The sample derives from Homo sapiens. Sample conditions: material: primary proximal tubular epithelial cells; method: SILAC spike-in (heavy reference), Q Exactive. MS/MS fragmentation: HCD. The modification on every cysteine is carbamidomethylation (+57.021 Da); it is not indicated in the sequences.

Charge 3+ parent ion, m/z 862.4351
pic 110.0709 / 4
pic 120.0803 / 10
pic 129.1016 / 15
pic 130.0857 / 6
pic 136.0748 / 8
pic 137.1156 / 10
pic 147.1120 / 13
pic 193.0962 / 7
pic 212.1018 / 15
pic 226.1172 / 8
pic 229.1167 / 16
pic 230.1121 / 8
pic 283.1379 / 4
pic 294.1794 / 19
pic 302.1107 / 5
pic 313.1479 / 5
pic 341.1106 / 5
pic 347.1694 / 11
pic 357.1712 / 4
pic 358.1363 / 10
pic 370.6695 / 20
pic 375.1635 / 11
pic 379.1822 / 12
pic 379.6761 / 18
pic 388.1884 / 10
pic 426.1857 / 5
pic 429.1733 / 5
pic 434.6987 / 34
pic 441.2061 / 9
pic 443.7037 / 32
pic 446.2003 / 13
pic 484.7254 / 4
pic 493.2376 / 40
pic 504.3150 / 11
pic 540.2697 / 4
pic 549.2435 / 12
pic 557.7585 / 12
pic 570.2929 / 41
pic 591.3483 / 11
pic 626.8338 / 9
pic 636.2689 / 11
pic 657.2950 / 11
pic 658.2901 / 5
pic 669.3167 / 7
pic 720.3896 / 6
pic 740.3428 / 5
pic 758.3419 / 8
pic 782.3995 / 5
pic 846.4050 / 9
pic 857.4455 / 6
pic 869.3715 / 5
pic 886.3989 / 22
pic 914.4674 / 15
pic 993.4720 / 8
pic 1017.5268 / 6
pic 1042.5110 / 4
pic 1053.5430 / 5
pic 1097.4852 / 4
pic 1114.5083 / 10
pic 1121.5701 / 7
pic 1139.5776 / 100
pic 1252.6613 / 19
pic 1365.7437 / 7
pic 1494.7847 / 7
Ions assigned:
- y1 +K, 147.1120
- y2 +F, 294.1794
- y4 +PI, 504.3150
- y5 +S, 591.3483
- y6 +E, 720.3896
- y7 +H, 857.4455
- y8 +G, 914.4674
- y10 +PQ, 1139.5776
- y10²⁺, 570.2929
- y11 +L, 1252.6613
- y11²⁺, 626.8338
- y12 +I, 1365.7437
- y13 +E, 1494.7847
- y18²⁺, 1017.5268
- y1-H2O, 129.1016
- y1-NH3, 130.0857
- y10-H2O, 1121.5701
- internal APN, 283.1379
- internal PNT, 313.1479
- internal PNTQ, 441.2061
- internal YAPN, 446.2003
- internal PQGHES, 636.2689
- internal PNTQVE, 669.3167
- imm. H, 110.0709
- imm. F, 120.0803
- imm. Y, 136.0748
Possible identities:
1. (ac)-M(ox)QYAPNTQVEILPQGHESPIFK [90%]
PTMs: acetylation on the N-terminus and oxidation on M1
Chemical formula: C116H177N29O36S
Theoretical neutral mass: 2584.2632 Da
Explained intensity: 47%
Protein match: Macrophage-capping protein (CAPG, P40121)
Location: 320-341
Measured neutral mass: 2584.283 Da